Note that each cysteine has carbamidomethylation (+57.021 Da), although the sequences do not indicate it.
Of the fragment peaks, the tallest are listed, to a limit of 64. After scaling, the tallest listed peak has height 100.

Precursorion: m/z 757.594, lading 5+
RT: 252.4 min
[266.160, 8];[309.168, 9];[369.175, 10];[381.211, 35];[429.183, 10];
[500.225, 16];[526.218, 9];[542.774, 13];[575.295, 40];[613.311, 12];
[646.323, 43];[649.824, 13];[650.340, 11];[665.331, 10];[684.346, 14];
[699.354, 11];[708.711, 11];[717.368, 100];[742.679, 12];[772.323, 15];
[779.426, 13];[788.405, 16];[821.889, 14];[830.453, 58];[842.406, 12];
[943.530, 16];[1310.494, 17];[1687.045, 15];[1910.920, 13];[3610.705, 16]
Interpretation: KHEDFDKAINVQEEKIAALQAFADQLIAAGHYAK isolated at M+1
Match confidence: 70%
Could also be: KHEDFDKAIN(+0.98)VQEEKIAALQAFADQLIAAGHYAK 10%; something unlisted 20%
Deamidation and a 13C precursor both add about 1 Da.
Measured neutral mass: 3782.934 Da (M+1 peak)
Fragment assignments, assuming the first:
- 717.368: y7
- 830.453: y8
- 646.323: y6
- 575.295: y5
- 381.211: y3
- 943.530: y9
- 772.323: b6
- 542.774: b9^2+
- 842.406: b14^2+
- 266.160: b2

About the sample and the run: Derived from Homo sapiens. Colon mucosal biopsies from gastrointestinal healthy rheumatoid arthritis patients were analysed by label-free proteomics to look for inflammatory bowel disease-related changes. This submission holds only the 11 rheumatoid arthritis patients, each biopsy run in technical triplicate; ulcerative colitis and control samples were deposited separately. The sample: material: colon mucosa biopsy; clinical group: rheumatoid arthritis, gastrointestinal healthy; method: label-free LC-MS/MS, Q Exactive Plus, positive DDA. Protease for the digest: trypsin. The technique used to fragment the peptides was HCD.